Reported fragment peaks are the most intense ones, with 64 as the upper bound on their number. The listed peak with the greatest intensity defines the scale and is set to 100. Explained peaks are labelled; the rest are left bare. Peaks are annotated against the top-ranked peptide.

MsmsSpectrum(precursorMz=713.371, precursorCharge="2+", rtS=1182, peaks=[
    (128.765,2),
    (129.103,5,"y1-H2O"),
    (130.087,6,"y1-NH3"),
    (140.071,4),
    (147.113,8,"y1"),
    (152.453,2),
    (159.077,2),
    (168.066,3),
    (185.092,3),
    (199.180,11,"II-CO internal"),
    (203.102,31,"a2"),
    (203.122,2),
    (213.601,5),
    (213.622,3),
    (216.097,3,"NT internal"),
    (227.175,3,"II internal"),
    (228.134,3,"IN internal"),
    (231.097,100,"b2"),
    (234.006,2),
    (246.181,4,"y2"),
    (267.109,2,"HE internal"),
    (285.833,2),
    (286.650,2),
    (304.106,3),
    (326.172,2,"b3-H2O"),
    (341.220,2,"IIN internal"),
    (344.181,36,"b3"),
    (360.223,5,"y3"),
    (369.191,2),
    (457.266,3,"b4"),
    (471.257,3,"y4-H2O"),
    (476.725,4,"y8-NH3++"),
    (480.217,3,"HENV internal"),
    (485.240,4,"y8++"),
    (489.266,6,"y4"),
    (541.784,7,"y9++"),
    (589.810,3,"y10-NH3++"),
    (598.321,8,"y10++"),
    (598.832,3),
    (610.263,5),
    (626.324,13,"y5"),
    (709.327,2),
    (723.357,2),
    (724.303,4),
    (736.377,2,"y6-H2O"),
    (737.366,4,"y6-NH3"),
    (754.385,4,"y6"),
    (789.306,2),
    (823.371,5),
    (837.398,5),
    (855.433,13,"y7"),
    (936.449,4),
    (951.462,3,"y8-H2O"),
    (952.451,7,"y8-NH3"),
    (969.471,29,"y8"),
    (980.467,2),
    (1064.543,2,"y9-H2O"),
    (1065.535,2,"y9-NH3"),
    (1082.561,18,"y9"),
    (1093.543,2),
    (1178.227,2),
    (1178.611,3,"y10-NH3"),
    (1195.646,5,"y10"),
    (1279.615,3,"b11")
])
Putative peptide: TEIINTQHENVK (99%)
Calculated mass: 1424.7260 Da
Explained intensity: 84%
Protein match: Glycerol-3-phosphate dehydrogenase [NAD(+)], cytoplasmic (GPD1, P21695)
Organism: Homo sapiens
Measured neutral mass: 1424.727 Da
Termini: one end was not made by the enzyme
Order taken from the database: T1-E2

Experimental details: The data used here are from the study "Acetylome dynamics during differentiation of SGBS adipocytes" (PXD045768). The sample under study is from Homo sapiens. Experimental condition: strain: SGBS; material: differentiating adipocytes (cells); treatment: adipogenic differentiation; extract: acetyl-lysine immunoaffinity enriched peptides. Digest: trypsin. Run on Q Exactive HF.